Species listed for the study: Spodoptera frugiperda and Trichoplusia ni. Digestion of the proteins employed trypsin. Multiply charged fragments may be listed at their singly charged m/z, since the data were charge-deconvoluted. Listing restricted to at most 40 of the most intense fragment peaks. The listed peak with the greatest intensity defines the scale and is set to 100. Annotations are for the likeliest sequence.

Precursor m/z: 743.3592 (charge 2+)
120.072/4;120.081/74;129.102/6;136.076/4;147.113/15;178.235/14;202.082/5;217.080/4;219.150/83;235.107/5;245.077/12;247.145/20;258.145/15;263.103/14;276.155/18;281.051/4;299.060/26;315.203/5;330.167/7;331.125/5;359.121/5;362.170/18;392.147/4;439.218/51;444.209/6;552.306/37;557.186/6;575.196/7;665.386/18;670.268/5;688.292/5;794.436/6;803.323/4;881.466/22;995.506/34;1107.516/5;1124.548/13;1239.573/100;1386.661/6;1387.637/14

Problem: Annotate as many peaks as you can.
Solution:
147.113	y1 +K
276.155	y2 +E
439.218	y3 +Y
552.306	y4 +I
665.386	y5 +I
794.436	y6 +E
881.466	y7 +S
995.506	y8 +N
1124.548	y9 +E
1239.573	y10 +D
1386.661	y11 +F
247.145	b2 +VF
362.170	b3 +D
129.102	y1-H2O
258.145	y2-H2O
1107.516	y9-NH3
803.323	b7-H2O
219.150	a2
202.082	int NS
217.080	int SE
235.107	int FD-CO
245.077	int DE
263.103	int FD
330.167	int SEI
331.125	int ENS
359.121	int DEN
392.147	int FDE
444.209	int NSEI
120.081	imm F
136.076	imm Y

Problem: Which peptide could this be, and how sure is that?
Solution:
  VFDENSEIIYEK [almost certain]